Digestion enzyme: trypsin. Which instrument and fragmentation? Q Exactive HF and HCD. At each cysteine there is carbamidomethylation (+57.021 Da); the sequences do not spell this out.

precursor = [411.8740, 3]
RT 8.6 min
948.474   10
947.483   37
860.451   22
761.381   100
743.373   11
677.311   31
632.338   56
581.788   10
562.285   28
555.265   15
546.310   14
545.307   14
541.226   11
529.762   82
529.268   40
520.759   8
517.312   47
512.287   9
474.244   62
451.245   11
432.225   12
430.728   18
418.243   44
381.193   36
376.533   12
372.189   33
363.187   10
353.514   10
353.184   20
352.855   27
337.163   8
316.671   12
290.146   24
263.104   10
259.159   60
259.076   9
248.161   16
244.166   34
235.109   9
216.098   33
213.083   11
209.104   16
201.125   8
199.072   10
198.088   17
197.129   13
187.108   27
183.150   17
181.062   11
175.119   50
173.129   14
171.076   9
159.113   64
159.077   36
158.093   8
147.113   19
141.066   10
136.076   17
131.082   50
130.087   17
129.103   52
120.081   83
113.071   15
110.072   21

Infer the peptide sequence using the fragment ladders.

Since the precursor at m/z 411.8740 has charge 3+, its neutral mass is 1232.600 Da.

The y ladder begins at 19.018 (water plus a proton) and is read from the C-terminus:
y1 175.119: +156.101 = R
y2 290.146: +115.027 = D
y3 418.243: +128.097 = K
y4 517.312: +99.069 = V
y5 632.338: +115.026 = D
y6 761.381: +129.043 = E
y7 860.451: +99.070 = V
y8 947.483: +87.032 = S
MH+ minus the last y ion: 286.12 = residues not identified by this step

From these steps alone: {286.12}SVEDVKDR.

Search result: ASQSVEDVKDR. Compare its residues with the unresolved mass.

ASQ weighs 286.128, for the gap of 286.12.
Calculated mass 1232.600 Da; observed 1232.600 Da.

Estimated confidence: confident
Fragment assignments: 131.08 is a2+, 141.07 is b2-H2O+, 158.09 is y1-NH3+, 159.08 is b2+, 159.11 is SV-CO internal, 175.12 is y1+, 187.11 is SV internal, 198.09 is SQ-H2O internal, 216.10 is SQ internal, 259.16 is y4++, 290.15 is y2+, 316.67 is y5++, 372.19 is y6-H2O++, 381.19 is y6++, 418.24 is y3+, 430.73 is y7++, 474.24 is y8++, 517.31 is y4+, 529.27 is y9-H2O++, 529.76 is y9-NH3++, 581.79 is y10++, 632.34 is y5+, 743.37 is y6-H2O+, 761.38 is y6+, 860.45 is y7+, 947.48 is y8+